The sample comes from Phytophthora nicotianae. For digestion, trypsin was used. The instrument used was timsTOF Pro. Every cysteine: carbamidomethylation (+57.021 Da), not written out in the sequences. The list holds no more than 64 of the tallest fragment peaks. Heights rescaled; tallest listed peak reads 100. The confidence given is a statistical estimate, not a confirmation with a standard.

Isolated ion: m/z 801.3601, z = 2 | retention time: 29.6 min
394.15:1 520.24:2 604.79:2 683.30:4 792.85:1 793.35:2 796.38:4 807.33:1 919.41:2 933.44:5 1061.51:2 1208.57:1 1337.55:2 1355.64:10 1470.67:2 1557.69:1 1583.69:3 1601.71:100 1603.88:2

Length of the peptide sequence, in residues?
13 amino acid residues.

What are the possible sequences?
  MDFFQHLYGDNSK (prob. 99%)

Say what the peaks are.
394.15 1 b3+
520.24 2 y5+
604.79 2 y10++
683.30 4 y6+
792.85 1 prec-NH3++
793.35 2 prec-NH3++ isotope
796.38 4 y7+
807.33 1 ?
919.41 2 b7+
933.44 5 y8+
1061.51 2 y9+
1208.57 1 y10+
1337.55 2 ?
1355.64 10 y11+
1470.67 2 y12+
1557.69 1 ?
1583.69 3 ?
1601.71 100 prec+
1603.88 2 ?